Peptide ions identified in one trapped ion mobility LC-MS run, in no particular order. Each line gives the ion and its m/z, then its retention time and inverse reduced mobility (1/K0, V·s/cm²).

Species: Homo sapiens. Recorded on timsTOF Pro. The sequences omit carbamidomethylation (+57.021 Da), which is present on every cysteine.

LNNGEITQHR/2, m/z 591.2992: 15.5 min, 1/K0 0.915
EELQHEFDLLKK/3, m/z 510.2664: 49.1 min, 1/K0 0.773
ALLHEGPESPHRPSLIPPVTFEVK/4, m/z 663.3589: 62.3 min, 1/K0 0.957
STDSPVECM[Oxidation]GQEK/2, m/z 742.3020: 20.1 min, 1/K0 0.972
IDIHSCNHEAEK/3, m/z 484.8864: 16.3 min, 1/K0 0.782
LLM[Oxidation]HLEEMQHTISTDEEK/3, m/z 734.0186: 47.1 min, 1/K0 0.965
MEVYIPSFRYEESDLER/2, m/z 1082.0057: 93.5 min, 1/K0 1.194
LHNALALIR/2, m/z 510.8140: 41.2 min, 1/K0 0.874
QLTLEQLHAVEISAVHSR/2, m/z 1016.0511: 58.8 min, 1/K0 1.239
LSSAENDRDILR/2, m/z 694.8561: 30.3 min, 1/K0 1.001
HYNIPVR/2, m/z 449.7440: 24.9 min, 1/K0 0.808
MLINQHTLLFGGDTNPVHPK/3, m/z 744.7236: 60.4 min, 1/K0 0.997
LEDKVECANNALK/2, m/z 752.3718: 29.9 min, 1/K0 1.020
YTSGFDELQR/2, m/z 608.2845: 41.1 min, 1/K0 0.912
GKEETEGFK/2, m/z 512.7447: 4.0 min, 1/K0 0.832
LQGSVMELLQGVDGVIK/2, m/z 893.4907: 98.1 min, 1/K0 1.109
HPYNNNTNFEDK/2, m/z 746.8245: 20.0 min, 1/K0 1.010
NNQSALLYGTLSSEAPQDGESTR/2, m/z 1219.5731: 59.7 min, 1/K0 1.298
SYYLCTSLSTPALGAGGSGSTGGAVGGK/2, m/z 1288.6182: 66.7 min, 1/K0 1.312
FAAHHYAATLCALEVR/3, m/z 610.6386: 47.3 min, 1/K0 0.860
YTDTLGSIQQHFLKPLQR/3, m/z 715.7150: 66.3 min, 1/K0 0.970
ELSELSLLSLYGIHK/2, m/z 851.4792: 84.2 min, 1/K0 1.170
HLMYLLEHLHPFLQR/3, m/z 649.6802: 75.6 min, 1/K0 0.909
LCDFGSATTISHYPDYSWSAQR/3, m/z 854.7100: 64.1 min, 1/K0 0.977
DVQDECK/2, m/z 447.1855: 2.0 min, 1/K0 0.768
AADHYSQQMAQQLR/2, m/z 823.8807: 32.3 min, 1/K0 1.059
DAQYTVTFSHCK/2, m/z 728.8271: 34.7 min, 1/K0 1.027
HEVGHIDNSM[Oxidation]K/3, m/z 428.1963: 0.2 min, 1/K0 0.796
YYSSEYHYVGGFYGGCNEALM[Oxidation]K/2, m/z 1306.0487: 54.7 min, 1/K0 1.286
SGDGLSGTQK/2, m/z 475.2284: 2.1 min, 1/K0 0.804
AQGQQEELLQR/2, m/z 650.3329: 30.2 min, 1/K0 0.950
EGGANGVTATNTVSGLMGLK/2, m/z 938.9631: 69.9 min, 1/K0 1.142
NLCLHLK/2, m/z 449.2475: 32.4 min, 1/K0 0.824
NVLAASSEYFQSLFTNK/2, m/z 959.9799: 94.2 min, 1/K0 1.147
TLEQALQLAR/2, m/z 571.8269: 55.6 min, 1/K0 0.904
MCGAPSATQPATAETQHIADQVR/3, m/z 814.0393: 63.6 min, 1/K0 1.041
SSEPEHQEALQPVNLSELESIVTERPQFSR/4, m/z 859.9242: 87.5 min, 1/K0 0.985
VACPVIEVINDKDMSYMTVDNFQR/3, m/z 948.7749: 82.0 min, 1/K0 1.040
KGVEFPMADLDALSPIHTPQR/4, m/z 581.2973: 77.4 min, 1/K0 0.864
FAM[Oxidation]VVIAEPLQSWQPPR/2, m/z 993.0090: 81.3 min, 1/K0 1.170
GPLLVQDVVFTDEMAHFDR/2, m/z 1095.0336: 87.6 min, 1/K0 1.244
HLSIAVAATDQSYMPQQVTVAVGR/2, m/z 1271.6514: 68.9 min, 1/K0 1.341
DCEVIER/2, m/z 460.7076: 24.3 min, 1/K0 0.815
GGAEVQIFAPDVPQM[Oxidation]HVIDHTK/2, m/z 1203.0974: 54.8 min, 1/K0 1.307
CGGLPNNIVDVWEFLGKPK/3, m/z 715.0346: 95.2 min, 1/K0 0.946
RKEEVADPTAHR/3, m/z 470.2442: 3.8 min, 1/K0 0.780
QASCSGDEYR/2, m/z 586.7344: 9.2 min, 1/K0 0.872
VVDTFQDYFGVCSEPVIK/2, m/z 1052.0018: 81.1 min, 1/K0 1.187
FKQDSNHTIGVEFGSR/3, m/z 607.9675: 35.7 min, 1/K0 0.879